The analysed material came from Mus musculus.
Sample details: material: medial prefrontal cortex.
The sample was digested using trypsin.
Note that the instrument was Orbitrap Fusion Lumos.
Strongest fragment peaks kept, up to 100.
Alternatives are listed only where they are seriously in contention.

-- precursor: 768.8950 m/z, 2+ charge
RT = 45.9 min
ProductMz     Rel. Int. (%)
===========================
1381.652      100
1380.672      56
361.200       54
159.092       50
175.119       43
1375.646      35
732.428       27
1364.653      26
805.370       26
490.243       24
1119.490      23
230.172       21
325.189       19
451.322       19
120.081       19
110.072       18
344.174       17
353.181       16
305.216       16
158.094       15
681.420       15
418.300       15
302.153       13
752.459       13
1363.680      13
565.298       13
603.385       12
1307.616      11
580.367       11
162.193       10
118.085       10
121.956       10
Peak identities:
ion	m/z
y1 +R	175.12
y2 +W	361.20
y3 +E	490.24
y5 +WE	805.37
y8 +ANE	1119.49
b1 +(tmtpro)-I	418.30
b3 +AN	603.39
b4 +E	732.43
y1-NH3	158.09
y2-NH3	344.17
immonium W	159.09
intact tag	305.22
Possible peptides: {"(tmtpro)-IANEWEEWR": 0.99}
PTMs: a TMTpro tag on the N-terminus; Monoisotopic mass: 1535.7693 Da; Precursor error: +4.0 ppm; Cleavages seen: 6 of 8; Source protein: Ecotropic viral integration site 5 like (Evi5l, H3BKQ3); Precursor neutral mass: 1535.775 Da